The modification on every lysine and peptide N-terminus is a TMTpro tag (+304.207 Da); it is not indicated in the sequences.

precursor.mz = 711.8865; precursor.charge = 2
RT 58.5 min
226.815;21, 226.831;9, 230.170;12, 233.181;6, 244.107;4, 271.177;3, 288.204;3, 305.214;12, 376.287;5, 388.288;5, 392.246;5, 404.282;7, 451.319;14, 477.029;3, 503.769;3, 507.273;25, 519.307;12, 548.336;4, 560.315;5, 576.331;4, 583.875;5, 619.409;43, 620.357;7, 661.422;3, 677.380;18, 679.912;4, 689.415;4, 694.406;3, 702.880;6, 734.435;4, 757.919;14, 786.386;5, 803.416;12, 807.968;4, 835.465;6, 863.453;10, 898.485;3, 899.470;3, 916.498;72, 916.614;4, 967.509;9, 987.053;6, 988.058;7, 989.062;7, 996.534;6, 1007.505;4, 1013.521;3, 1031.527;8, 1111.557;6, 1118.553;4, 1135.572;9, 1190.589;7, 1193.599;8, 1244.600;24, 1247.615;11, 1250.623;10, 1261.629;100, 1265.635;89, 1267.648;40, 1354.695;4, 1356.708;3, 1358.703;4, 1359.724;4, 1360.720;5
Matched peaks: y2 288.204; y5 560.315; y7 803.416; y8 916.498; y9 1031.527; b1 392.246; b2 507.273; b3 620.357; b4 677.380; b5 863.453; b7 1007.505; b8 1135.572; y2-NH3 271.177; y7-NH3 786.386; y8-H2O 898.485; y8-NH3 899.470; y9-H2O 1013.521; b8-NH3 1118.553; a5 835.465; precursor-H2O++ 702.880; intact tag 305.214
Best match: SDIGWGSQIR, confident, 99%
Mods: only the fixed ones | Theoretical neutral mass: 1421.7588 Da | Share of listed intensity explained: 29% | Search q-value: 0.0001
Probably co-isolated: VDGIYDKDPAK/3 at m/z 711.75, with y1 451.319; b2 519.307; b3 576.331; y3 619.409; b4 689.415; y4 734.435; b6 967.509

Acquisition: enzyme=trypsin. These spectra were measured on Orbitrap Fusion Lumos.